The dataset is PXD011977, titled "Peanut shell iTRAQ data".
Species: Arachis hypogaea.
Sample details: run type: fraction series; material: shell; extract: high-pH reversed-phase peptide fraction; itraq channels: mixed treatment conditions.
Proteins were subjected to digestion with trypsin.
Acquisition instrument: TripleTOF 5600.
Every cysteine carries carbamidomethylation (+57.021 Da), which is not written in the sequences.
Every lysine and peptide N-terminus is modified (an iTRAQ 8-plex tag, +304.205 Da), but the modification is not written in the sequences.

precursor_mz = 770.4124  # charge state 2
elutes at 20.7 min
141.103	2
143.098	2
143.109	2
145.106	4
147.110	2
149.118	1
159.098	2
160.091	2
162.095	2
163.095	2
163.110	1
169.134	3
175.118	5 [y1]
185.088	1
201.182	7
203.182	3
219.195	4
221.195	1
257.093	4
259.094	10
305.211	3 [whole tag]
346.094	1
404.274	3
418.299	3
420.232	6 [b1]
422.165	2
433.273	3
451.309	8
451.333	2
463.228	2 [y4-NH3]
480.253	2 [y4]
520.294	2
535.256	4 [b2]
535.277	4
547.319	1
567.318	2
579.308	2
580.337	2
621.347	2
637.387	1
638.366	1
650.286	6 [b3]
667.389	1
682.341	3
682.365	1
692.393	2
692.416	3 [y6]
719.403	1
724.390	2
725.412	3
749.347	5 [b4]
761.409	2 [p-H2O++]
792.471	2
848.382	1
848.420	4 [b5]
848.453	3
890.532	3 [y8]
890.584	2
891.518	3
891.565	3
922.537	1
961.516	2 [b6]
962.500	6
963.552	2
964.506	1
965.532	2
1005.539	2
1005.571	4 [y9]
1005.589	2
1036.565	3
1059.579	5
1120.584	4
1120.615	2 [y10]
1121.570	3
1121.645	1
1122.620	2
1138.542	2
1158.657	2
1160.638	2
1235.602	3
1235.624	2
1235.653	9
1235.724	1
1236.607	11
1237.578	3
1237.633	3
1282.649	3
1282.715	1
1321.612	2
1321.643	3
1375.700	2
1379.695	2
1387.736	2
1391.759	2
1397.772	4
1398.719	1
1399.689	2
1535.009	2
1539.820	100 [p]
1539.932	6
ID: DDDVVIVAAYR
Confidence: probable
Molecular formula: C61[13C]7H110N17[15N]O22 | Backbone bonds with an ion: 8 of 10